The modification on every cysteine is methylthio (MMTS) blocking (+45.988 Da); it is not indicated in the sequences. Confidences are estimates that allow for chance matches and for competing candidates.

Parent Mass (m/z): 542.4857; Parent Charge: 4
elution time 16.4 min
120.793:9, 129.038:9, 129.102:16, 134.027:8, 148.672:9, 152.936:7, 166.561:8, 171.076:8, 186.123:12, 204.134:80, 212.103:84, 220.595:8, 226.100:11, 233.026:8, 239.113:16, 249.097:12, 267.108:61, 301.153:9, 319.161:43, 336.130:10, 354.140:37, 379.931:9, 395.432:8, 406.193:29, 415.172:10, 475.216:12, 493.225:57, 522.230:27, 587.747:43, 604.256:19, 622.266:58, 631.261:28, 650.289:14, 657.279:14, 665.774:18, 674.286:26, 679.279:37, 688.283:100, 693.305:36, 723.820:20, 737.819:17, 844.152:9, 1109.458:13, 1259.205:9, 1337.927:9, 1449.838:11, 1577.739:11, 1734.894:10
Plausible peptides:
  HESPAQGSQHDSNVAESSN(deam)GK (99%)
PTMs: deamidation on N19
Error: -3.4 ppm
Protein's organism: Marchantia polymorpha
Observed mass: 2165.914 Da
Residues whose order the peaks leave open: H1-E2, G7-D11, G20-K21
Matched peaks:
m/z 688.283: b13++
m/z 204.134: y2+
m/z 267.108: b2+
m/z 622.266: y6+
m/z 493.225: y5+
m/z 587.747: b11++
m/z 319.161: y3+
m/z 354.140: b3+
m/z 679.279: b13-H2O++
m/z 693.305: y7+
m/z 406.193: y4+
m/z 631.261: b12++
m/z 522.230: b5+
m/z 604.256: y6-H2O+
m/z 737.819: b14++
m/z 239.113: a2+
m/z 129.102: y1-H2O+
m/z 650.289: b6+
m/z 186.123: y2-H2O+
m/z 475.216: y5-H2O+
m/z 249.097: b2-H2O+
m/z 226.100: b4++
m/z 336.130: b3-H2O+
m/z 301.153: y3-H2O+

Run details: Organism of origin: Marchantia polymorpha. For digestion, trypsin was used. Measured on Orbitrap Exploris 480 (HCD).